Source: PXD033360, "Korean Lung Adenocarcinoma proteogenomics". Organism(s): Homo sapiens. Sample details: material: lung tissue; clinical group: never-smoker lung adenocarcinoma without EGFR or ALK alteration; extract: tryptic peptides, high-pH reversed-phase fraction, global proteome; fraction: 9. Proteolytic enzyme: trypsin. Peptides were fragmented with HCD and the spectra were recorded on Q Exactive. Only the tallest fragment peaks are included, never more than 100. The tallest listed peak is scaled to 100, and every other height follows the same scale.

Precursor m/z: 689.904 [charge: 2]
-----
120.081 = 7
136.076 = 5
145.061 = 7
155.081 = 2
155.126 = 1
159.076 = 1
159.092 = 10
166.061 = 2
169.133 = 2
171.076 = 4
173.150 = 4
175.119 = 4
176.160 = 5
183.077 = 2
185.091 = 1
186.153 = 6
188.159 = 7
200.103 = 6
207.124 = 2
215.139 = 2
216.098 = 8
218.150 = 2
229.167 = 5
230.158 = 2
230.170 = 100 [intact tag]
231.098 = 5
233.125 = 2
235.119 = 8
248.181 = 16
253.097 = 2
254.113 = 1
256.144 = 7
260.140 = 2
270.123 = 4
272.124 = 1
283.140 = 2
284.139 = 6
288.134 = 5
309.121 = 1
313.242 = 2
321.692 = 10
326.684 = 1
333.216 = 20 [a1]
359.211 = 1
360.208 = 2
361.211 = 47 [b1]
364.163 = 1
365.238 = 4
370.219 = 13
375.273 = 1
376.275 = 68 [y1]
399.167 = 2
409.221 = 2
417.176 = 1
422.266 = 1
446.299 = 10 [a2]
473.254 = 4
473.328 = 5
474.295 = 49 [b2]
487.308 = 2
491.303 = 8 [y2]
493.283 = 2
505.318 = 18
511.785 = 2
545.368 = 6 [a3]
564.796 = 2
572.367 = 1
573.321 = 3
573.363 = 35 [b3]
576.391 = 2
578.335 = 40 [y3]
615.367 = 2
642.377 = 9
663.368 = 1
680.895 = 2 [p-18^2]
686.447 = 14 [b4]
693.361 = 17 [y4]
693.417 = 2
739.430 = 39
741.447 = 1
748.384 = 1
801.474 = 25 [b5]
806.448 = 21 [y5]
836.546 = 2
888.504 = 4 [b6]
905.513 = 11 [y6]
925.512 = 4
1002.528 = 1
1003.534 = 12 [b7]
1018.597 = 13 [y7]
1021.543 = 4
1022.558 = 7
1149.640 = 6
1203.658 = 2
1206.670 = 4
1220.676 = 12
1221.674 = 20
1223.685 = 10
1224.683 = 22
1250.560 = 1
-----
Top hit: (tmt)-MLVLDSDK(tmt) (almost certain)
PTMs: a TMT 6/10/11-plex tag on the N-terminus and a TMT 6/10/11-plex tag on K8; Calculated mass: 1377.7943 Da; Matched intensity: 56%; Cleavages seen: 7 of 7; Taxon: Homo sapiens; Order not shown by the fragments: none